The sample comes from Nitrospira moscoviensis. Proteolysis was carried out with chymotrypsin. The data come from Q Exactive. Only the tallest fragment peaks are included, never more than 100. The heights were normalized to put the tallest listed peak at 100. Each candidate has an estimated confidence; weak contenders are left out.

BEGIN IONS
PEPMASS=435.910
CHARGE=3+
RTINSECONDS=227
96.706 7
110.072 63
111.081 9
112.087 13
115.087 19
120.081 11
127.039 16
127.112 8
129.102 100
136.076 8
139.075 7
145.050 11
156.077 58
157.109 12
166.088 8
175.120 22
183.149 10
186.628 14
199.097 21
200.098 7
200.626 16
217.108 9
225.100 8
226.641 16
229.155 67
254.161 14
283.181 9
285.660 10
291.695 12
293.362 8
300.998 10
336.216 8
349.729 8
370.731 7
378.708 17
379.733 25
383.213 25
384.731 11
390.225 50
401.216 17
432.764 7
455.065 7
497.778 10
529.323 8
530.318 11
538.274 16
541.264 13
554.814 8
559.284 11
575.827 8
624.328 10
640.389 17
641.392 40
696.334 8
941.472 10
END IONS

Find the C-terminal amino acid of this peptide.
H, histidine.

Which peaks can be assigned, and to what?
110.072	imm. H
156.077	y1
383.213	b3-17
200.626	b3^2
538.274	y4
112.087	imm. R-17
157.109	b2^2
384.731	b7^2
497.778	b9^2
575.827	b10^2

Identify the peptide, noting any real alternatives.
RRSPIGTPERH 0.99

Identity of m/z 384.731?
The m/z 384.731 peak is b7^2, meaning the first 7 residues (RRSPIGT), charge 2+.

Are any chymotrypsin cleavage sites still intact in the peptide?
No missed cleavages.

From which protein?
50S ribosomal protein L30 (rpmD, A0A0K2GAL7), residues 22 to 32.

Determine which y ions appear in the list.
y1 and y4.